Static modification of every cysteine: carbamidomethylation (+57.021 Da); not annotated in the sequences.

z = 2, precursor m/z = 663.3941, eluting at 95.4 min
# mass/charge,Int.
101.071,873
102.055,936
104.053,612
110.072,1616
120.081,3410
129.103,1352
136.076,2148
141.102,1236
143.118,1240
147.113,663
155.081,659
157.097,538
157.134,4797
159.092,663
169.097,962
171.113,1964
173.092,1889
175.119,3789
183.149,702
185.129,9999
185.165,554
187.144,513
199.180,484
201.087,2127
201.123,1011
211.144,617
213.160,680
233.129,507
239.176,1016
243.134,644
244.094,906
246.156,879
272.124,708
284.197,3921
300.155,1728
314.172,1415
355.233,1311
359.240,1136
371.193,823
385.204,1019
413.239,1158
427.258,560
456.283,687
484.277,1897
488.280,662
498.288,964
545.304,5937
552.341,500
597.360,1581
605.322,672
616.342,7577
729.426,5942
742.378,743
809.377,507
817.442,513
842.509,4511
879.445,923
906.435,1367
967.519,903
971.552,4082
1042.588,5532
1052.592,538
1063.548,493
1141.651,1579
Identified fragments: 175.119: y1, 246.156: y2, 359.240: y3, 488.280: y4, 545.304: y5, 616.342: y6, 729.426: y7, 842.509: y8, 971.552: y9, 1042.588: y10, 1141.651: y11, 185.129: b2, 284.197: b3, 355.233: b4, 484.277: b5, 597.360: b6, 157.134: a2, 456.283: a5, 143.118: internal VA-CO, 171.113: internal VA, 173.092: internal AE-CO, 185.165: internal LV-CO, 201.087: internal AE, 213.160: internal LV, 243.134: internal EL, 300.155: internal VAE, 314.172: internal AEL, 371.193: internal IAGE, 413.239: internal LVAE, 427.258: internal AELI, 102.055: Imm-E
Ranked matches:
1. ALVAELIAGELAR	0.99
Elemental formula: C59H104N16O18 | Theoretical neutral mass: 1324.7715 Da | Share of listed intensity explained: 73% | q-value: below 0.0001 | Source protein: HipA-like kinase domain-containing protein (MXAN_0652, Q1DEK3) | Protein positions: 45-57 | Taxon: Myxococcus xanthus | Residues whose order the peaks leave open: A1-L2

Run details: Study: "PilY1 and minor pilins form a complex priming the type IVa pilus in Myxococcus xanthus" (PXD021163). Sample origin: Myxococcus xanthus DK 1622. The sample: strain: DK1622 derivative. Peptides were produced with trypsin as the protease. The spectra were recorded on Q Exactive.